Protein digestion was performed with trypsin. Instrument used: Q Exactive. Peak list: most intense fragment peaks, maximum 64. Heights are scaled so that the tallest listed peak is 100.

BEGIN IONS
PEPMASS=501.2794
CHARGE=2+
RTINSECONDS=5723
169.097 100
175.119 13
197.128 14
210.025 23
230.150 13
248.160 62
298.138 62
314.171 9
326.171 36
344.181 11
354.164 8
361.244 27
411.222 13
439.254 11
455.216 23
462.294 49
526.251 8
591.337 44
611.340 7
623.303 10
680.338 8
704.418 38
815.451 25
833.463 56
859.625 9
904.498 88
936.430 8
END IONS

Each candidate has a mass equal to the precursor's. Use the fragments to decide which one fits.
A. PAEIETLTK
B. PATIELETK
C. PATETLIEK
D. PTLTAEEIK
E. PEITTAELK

A

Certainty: secure, 99%
Assignments:
b2: 169.097
y8: 904.498
y2: 248.160
b3: 298.138
y7: 833.463
y4: 462.294
y5: 591.337
y6: 704.418
internal IET-H2O: 326.171
y3: 361.244
y7-H2O: 815.451
y2-H2O: 230.150
b4: 411.222
internal IET: 344.181
b6-H2O: 623.303
internal AEI: 314.171